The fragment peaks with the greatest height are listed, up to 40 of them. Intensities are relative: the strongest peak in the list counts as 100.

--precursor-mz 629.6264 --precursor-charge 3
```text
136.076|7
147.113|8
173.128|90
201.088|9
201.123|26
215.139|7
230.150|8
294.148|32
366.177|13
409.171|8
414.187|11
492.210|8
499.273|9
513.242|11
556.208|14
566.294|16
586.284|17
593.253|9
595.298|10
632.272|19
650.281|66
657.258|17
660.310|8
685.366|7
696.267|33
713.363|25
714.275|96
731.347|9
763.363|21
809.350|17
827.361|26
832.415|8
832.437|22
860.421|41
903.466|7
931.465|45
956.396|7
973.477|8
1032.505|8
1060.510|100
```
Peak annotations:
147.113	y1
294.148	y2
409.171	y3
556.208	y4
657.258	y5
714.275	y6
827.361	y7
414.187	y7++
956.396	y8
201.123	b2
566.294	b5
713.363	b6
860.421	b7
931.465	b8
1060.510	b9
230.150	y2-CH4SO
492.210	y4-CH4SO
650.281	y6-CH4SO
696.267	y6-H2O
763.363	y7-CH4SO
809.350	y7-H2O
173.128	a2
685.366	a6
832.437	a7
903.466	a8
201.088	AE internal
366.177	LDH internal
513.242	LDHF internal
Best match: SLLDHFFAELGTM[+15.9949]DM[+15.9949]K [99%]
Mods: oxidation on M13 and oxidation on M15; Formula: C83H127N19O27S2; Calculated mass: 1885.8590 Da; Precursor mass error: -0.9 ppm; Stretches of unproven order: S1-L2, L3-H5

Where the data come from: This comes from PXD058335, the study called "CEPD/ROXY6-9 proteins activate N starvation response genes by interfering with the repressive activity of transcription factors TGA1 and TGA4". Sample: Arabidopsis thaliana. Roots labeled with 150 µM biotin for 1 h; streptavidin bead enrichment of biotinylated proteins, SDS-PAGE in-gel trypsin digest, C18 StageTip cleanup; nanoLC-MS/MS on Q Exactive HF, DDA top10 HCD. The peptides result from digestion with trypsin. Spectrometer: Q Exactive HF. Multiply charged fragments may be listed at their singly charged m/z, since the data were charge-deconvoluted.